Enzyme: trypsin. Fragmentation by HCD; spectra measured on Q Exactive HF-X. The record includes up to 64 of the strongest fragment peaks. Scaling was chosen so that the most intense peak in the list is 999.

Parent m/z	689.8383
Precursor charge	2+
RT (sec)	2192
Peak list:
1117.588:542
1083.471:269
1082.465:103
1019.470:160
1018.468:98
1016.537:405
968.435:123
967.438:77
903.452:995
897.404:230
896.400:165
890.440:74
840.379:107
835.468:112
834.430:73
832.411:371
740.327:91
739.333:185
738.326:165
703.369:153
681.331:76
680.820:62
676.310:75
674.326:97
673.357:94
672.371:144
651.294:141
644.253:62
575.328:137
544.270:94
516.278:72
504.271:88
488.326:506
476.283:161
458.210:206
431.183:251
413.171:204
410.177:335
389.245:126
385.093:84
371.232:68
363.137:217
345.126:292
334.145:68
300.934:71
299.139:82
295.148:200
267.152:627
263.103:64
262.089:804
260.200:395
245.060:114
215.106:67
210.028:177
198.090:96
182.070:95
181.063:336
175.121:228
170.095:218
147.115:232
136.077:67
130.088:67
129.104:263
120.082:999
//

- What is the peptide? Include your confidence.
  1. NM[Oxidation]TIAEQADEIK (confidence 0.99)

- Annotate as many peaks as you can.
  y1-H2O 129.104
y1-NH3 130.088
y1 147.115
b2-CH4SO 198.090
b2-NH3 245.060
y2 260.200
b2 262.089
b3-CH4SO 299.139
b3-H2O 345.126
b3 363.137
y3-H2O 371.232
y3 389.245
b4-H2O 458.210
y4 504.271
b6 676.310
prec-NH3++ 681.331
y6 703.369
y7 832.411
y8 903.452
y9 1016.537
y10 1117.588
Probably co-isolated: FFDAGTSGGM[Oxidation]SGAR [z=2] - y1 175.121, b2 295.148, b3 410.177, y7 651.294, y8 738.326, y10 896.400, y11 967.438, y12 1082.465